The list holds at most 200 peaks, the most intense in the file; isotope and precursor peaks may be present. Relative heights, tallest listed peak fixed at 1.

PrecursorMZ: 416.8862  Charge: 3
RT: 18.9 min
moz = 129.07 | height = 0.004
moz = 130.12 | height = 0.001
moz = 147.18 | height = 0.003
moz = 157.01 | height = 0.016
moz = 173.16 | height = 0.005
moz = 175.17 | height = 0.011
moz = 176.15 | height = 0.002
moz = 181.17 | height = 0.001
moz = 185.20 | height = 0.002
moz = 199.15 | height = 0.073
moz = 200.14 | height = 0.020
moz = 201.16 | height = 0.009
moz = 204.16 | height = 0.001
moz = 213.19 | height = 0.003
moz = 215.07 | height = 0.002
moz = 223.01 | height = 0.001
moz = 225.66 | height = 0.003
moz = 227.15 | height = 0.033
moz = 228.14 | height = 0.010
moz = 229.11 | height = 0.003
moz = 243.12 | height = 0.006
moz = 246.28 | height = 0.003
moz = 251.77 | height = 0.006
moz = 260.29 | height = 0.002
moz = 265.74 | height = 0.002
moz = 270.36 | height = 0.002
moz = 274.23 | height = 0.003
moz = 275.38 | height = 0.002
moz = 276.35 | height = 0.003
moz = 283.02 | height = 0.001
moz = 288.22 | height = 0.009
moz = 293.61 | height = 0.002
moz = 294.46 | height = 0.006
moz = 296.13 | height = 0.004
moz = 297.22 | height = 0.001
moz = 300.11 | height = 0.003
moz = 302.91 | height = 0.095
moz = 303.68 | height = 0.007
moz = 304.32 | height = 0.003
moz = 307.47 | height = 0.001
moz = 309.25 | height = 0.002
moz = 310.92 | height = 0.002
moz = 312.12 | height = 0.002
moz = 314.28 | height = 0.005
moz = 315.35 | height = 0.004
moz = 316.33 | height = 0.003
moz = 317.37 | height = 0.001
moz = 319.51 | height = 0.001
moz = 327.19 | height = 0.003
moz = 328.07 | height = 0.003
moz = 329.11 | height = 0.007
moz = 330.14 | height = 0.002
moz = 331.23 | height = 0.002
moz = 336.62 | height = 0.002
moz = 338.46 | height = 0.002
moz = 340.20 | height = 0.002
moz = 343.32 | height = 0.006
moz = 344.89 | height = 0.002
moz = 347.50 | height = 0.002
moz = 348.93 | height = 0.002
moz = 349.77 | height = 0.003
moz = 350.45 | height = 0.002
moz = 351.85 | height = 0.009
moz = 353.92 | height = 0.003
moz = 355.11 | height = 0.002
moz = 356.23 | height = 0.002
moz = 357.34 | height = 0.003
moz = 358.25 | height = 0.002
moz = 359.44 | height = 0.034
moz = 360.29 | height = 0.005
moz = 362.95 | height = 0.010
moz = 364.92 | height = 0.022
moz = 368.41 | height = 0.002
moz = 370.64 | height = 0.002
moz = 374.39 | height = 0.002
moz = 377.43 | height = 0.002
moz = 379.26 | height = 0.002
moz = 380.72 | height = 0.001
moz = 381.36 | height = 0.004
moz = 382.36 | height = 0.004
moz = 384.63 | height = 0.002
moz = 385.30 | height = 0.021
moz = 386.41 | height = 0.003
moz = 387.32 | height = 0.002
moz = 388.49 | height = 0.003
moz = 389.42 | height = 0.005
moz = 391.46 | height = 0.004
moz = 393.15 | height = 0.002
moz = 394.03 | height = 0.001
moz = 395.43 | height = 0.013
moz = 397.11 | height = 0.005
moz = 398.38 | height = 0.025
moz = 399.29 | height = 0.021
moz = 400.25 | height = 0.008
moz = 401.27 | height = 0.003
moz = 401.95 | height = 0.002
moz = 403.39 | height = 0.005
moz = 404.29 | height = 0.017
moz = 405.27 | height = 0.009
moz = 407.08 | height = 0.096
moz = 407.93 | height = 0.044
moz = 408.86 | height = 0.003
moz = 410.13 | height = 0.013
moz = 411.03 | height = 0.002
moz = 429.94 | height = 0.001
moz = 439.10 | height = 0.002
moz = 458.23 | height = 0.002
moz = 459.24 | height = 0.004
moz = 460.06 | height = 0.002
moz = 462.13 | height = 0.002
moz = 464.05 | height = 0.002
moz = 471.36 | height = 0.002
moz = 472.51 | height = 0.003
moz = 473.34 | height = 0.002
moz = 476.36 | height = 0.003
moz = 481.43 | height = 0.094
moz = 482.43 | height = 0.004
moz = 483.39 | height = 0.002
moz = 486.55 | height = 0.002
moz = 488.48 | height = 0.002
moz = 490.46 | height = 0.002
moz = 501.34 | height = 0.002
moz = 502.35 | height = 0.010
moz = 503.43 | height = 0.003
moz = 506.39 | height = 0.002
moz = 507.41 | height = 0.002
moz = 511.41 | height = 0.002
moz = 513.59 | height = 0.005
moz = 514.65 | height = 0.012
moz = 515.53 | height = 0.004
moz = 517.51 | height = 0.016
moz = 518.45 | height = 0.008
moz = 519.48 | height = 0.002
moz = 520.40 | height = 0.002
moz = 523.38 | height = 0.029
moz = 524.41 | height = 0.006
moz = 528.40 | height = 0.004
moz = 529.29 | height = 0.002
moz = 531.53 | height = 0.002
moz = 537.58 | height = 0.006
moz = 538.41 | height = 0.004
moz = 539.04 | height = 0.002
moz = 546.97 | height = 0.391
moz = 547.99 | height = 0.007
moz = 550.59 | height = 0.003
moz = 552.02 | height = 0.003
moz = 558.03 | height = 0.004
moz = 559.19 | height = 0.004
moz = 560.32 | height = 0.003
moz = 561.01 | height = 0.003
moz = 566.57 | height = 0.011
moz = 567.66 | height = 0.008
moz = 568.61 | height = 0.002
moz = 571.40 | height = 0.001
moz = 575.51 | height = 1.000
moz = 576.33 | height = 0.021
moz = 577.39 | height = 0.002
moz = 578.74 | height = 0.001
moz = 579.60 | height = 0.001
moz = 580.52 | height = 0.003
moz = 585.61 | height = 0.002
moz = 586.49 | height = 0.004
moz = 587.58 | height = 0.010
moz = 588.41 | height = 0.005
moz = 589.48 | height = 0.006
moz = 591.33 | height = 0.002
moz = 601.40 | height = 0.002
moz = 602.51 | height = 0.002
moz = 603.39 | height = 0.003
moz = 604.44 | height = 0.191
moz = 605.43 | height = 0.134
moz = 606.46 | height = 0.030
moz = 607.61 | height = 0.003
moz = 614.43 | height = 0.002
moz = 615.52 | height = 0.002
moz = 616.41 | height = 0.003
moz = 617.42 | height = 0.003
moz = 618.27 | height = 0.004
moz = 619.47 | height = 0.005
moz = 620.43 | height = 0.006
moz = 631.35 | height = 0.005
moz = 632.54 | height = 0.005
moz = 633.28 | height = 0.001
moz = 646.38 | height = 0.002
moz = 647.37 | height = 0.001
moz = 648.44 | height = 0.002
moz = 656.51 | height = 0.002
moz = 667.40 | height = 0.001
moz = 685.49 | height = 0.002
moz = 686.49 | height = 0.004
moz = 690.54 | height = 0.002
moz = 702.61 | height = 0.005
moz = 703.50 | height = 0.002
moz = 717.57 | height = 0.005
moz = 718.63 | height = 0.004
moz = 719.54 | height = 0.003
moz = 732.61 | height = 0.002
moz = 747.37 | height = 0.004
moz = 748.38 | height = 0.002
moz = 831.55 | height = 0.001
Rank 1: VGMMQAEVQKK, 90%
Modified residues: none
Calculated mass: 1247.6366 Da
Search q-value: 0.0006
Measured neutral mass: 1247.637 Da
Assigned peaks:
385.30  y3-H2O
386.41  y3-H2O iso1
407.08  y7-H2O++ or y7-NH3++
481.43  y8++
546.97  y9++
575.51  y10++

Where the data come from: Conditions of this sample: run type: fraction series; organism: Methanosaeta and Candidatus Velamenicoccus archaeovorus (enrichment culture); material: cells; medium: methanogenic medium with limonene as carbon source; fraction: gel slice 10. Protein digestion was performed with trypsin. Instrument: LTQ Orbitrap Velos, CID. The fragment scans are low resolution (about ±0.5 m/z).